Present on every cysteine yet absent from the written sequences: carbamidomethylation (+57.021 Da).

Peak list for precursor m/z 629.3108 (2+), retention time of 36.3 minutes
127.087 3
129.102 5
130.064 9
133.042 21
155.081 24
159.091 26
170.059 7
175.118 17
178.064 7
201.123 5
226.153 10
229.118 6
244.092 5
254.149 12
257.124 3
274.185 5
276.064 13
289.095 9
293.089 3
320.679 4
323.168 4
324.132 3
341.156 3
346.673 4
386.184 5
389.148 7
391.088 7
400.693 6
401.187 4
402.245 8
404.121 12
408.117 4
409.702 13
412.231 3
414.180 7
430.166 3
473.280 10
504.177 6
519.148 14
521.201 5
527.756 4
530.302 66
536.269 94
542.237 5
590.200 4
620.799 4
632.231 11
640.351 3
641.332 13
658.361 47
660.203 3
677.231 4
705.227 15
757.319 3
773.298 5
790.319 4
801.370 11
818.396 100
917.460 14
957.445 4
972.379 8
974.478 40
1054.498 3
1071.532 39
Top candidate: WPGVCQGAQVR
Est. probability: 0.99
Alternative assignments: none
Calculated mass: 1256.6084 Da | Mass error: -1.1 ppm | Bonds covered: 10 of 10 | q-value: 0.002 | Neutral mass: 1256.607 Da | Specificity: one end was not made by the enzyme
Annotated peaks:
127.087,int(PG-28)
133.042,immonium C(cam)
155.081,int(PG)
159.091,immonium W
175.118,y1
254.149,int(PGV)
257.124,int(QGA)
274.185,y2
289.095,int(CQ)
341.156,b3
401.187,y7-17^2
402.245,y3
409.702,y7^2
414.180,int(PGVC)
473.280,y4
527.756,y10-17^2
530.302,y5
536.269,y10^2
542.237,int(PGVCQ)
620.799,precursor-17^2
641.332,y6-17
658.361,y6
801.370,y7-17
818.396,y7
917.460,y8
957.445,y9-17
974.478,y9
1054.498,y10-17
1071.532,y10

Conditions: Origin (species): Caenorhabditis elegans. Recorded for this sample: material: embryos; treatment: heat stress (26 °C); extract: GFP-Trap immunoprecipitation. The digestion used trypsin. Data were collected with HCD fragmentation on Orbitrap Exploris 480.